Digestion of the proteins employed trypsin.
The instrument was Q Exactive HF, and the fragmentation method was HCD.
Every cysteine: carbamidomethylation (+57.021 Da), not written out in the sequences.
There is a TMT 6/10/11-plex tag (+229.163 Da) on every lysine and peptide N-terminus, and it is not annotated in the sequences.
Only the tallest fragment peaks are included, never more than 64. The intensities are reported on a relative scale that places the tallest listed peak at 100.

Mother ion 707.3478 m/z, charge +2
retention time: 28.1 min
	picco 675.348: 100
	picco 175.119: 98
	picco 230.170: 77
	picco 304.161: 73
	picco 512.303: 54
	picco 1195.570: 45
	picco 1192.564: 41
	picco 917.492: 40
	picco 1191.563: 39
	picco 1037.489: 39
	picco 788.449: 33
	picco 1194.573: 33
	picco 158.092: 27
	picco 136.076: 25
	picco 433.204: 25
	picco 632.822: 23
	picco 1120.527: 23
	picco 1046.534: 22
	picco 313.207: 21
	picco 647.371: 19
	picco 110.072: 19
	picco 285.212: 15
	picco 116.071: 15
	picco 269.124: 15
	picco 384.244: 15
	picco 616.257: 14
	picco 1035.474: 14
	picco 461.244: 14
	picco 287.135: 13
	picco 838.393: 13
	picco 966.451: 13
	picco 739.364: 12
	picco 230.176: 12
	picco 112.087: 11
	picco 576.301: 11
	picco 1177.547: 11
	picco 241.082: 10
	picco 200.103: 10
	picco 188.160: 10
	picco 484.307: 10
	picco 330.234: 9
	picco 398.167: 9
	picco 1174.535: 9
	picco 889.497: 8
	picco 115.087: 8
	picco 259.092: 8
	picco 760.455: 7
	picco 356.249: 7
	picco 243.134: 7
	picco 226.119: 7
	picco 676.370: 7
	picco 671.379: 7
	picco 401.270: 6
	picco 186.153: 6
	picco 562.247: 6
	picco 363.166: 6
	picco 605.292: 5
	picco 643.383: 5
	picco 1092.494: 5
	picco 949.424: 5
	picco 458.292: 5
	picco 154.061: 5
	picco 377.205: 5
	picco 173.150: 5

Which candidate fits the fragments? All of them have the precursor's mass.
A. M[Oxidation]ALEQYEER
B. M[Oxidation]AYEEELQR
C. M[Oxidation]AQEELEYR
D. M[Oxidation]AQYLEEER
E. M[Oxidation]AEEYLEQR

Answer D: M[Oxidation]AQYLEEER. b and y ion matches: 6 for A, 4 for B, 6 for C, 10 for D and 4 for E.

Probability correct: 99%
Fragment assignments: 112.09 immonium R-NH3, 136.08 immonium Y, 158.09 y1-NH3, 175.12 y1, 230.17 tag ion, 287.14 y2-NH3, 304.16 y2, 363.17 int AQY, 377.21 b1, 384.24 b2-CH4SO, 433.20 y3, 512.30 b3-CH4SO, 562.25 y4, 576.30 b3, 675.35 p-CH4SO++, 739.36 b4, 788.45 b5-CH4SO, 838.39 y6, 917.49 b6-CH4SO, 949.42 y7-NH3, 966.45 y7, 1037.49 y8, 1046.53 b7-CH4SO